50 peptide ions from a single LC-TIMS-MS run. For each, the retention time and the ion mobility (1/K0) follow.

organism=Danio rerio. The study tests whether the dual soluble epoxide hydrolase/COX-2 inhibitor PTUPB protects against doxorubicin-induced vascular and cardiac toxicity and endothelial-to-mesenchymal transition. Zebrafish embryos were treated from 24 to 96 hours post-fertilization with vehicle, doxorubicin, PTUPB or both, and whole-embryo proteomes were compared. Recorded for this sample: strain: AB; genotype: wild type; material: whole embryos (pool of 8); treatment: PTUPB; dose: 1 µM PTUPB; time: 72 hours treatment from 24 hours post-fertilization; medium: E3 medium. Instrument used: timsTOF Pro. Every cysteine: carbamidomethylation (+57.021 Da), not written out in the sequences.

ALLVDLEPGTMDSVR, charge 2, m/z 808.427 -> 1/K0 1.015, RT 67.0 min
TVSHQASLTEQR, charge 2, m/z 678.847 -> 1/K0 0.923, RT 19.6 min
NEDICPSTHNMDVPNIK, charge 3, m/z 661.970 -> 1/K0 0.814, RT 61.2 min
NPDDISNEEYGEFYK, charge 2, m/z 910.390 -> 1/K0 1.051, RT 49.8 min
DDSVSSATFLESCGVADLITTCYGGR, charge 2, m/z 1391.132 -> 1/K0 1.334, RT 65.4 min
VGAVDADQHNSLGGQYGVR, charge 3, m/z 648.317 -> 1/K0 0.806, RT 59.6 min
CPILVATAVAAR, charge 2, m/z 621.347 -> 1/K0 0.904, RT 61.7 min
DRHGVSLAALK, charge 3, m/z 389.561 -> 1/K0 0.732, RT 28.2 min
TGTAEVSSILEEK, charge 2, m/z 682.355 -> 1/K0 0.945, RT 55.2 min
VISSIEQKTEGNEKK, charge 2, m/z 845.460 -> 1/K0 1.068, RT 20.9 min
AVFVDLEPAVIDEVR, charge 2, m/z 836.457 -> 1/K0 1.017, RT 67.6 min
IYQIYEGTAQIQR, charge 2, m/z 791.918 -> 1/K0 1.021, RT 54.1 min
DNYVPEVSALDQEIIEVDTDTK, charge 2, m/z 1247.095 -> 1/K0 1.259, RT 64.9 min
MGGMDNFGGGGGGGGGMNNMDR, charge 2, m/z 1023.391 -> 1/K0 1.096, RT 50.0 min
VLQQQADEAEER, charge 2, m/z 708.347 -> 1/K0 0.932, RT 21.4 min
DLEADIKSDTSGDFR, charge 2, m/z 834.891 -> 1/K0 1.082, RT 59.6 min
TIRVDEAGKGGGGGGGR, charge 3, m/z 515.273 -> 1/K0 0.809, RT 19.0 min
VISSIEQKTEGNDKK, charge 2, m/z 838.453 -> 1/K0 1.055, RT 20.8 min
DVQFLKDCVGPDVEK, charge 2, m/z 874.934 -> 1/K0 1.080, RT 63.3 min
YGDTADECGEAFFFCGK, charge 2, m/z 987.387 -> 1/K0 1.101, RT 61.1 min
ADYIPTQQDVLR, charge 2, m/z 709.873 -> 1/K0 0.941, RT 54.1 min
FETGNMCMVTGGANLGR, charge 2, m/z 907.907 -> 1/K0 1.051, RT 55.9 min
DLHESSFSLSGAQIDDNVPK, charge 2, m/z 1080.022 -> 1/K0 1.165, RT 61.8 min
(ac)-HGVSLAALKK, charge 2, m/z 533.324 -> 1/K0 0.866, RT 29.0 min
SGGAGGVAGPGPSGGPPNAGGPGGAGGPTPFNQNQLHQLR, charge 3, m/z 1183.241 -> 1/K0 1.025, RT 61.8 min
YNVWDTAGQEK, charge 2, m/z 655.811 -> 1/K0 0.901, RT 52.1 min
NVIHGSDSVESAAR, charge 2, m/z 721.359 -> 1/K0 0.954, RT 22.7 min
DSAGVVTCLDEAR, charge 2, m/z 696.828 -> 1/K0 0.940, RT 46.8 min
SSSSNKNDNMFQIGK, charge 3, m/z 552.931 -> 1/K0 0.750, RT 29.3 min
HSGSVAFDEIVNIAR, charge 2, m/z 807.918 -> 1/K0 1.027, RT 67.9 min
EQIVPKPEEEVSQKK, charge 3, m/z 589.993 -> 1/K0 0.842, RT 25.0 min
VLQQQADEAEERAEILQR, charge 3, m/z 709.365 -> 1/K0 0.927, RT 62.1 min
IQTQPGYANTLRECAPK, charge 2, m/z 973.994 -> 1/K0 1.197, RT 60.0 min
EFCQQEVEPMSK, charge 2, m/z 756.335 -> 1/K0 0.937, RT 43.3 min
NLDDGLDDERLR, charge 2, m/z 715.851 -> 1/K0 0.974, RT 60.1 min
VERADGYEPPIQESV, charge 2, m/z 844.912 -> 1/K0 1.011, RT 51.6 min
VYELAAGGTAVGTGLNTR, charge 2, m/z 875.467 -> 1/K0 1.065, RT 55.1 min
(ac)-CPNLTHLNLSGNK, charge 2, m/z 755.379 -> 1/K0 1.038, RT 55.1 min
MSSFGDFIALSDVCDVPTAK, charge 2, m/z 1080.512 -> 1/K0 1.202, RT 67.4 min
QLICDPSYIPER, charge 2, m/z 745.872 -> 1/K0 0.979, RT 55.7 min
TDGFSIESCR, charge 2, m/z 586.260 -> 1/K0 0.865, RT 29.9 min
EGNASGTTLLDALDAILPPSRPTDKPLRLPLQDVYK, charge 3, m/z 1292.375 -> 1/K0 1.188, RT 69.1 min
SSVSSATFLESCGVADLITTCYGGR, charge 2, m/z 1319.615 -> 1/K0 1.267, RT 66.7 min
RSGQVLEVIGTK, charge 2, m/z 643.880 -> 1/K0 0.917, RT 31.5 min
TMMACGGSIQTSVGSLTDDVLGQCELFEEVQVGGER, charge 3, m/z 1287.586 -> 1/K0 1.149, RT 67.0 min
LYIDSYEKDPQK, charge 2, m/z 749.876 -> 1/K0 1.011, RT 62.0 min
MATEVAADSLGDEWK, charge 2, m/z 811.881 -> 1/K0 1.013, RT 56.7 min
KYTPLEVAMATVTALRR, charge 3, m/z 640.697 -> 1/K0 0.911, RT 69.6 min
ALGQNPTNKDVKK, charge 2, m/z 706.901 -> 1/K0 0.968, RT 17.9 min
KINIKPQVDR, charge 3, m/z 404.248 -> 1/K0 0.754, RT 23.3 min